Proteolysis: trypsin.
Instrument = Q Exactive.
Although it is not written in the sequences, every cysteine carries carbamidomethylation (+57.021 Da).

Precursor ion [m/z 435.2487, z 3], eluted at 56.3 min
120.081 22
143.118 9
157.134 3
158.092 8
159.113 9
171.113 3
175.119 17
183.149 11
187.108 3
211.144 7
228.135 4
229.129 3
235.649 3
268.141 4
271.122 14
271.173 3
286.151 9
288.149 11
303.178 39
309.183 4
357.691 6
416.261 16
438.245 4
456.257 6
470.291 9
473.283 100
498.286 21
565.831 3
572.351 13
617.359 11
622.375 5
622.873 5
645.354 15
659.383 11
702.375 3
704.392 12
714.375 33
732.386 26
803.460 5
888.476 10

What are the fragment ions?
175.12 is y1, 303.18 is y3, 416.26 is y4, 473.28 is y5, 572.35 is y6, 659.38 is y7, 288.15 is b2, 498.29 is b4, 645.35 is b5, 732.39 is b6, 888.48 is b8, 158.09 is y1-NH3, 229.13 is y2-NH3, 286.15 is y3-NH3, 456.26 is y5-NH3, 271.12 is b2-NH3, 714.38 is b6-H2O, 357.69 is b6-H2O²⁺, 470.29 is a4, 617.36 is a5, 704.39 is a6, 143.12 is internal GL-CO, 159.11 is internal SV-CO, 171.11 is internal GL, 183.15 is internal PL-CO, 187.11 is internal SV, 211.14 is internal PL, 228.14 is internal GLG, 120.08 is immonium F

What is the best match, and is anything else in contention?
#1 MRPLFSVGLGAR	99%

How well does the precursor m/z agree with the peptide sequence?
The m/z calculates to 435.2483, so the error is +0.9 ppm.